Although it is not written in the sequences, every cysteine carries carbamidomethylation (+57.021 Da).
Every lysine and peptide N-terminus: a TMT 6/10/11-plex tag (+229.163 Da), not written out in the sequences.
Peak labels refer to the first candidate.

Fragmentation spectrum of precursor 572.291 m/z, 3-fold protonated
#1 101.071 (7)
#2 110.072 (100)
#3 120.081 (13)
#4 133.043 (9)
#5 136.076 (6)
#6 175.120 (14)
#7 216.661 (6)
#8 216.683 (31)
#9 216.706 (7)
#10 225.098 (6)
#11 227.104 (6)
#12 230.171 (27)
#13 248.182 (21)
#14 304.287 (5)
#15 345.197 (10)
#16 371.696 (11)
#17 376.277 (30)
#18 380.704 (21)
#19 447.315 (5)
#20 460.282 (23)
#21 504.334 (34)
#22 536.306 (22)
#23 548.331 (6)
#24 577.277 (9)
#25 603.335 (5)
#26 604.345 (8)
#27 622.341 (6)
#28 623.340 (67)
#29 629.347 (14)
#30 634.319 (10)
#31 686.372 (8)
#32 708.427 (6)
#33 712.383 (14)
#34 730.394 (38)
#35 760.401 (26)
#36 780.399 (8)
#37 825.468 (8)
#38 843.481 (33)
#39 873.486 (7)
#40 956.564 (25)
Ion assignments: 101.07 imm. Q, 120.08 imm. F, 133.04 imm. C(cam), 175.12 y1, 230.17 tag ion, 577.28 y4, 634.32 b9(2+)
Match: RGFQGSFEELCR
Reliability: 0.90
Modified residues: only the fixed ones
Chemical formula: C71[13C]4H116N21[15N]O22S
Share of listed intensity explained: 12%
Precursor neutral mass: 1713.851 Da
Order not fixed by the main ion series: R1-E8, L10-C11
Probable co-eluting peptide: DVGAGTLLHSCK/3 at m/z 572.66, with 376.28 y1, 536.31 y2, 623.34 y3, 629.35 b5, 730.39 b6, 760.40 y4, 843.48 b7, 873.49 y5, 956.56 b8

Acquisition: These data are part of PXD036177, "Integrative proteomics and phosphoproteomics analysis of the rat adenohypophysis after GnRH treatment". Origin (species): Rattus norvegicus. The sample: material: adenohypophysis; multiplexed conditions: negative control and GnRH (gonadorelin) treated. Protein digestion was performed with trypsin. Instrument: Q Exactive HF; fragmentation: HCD.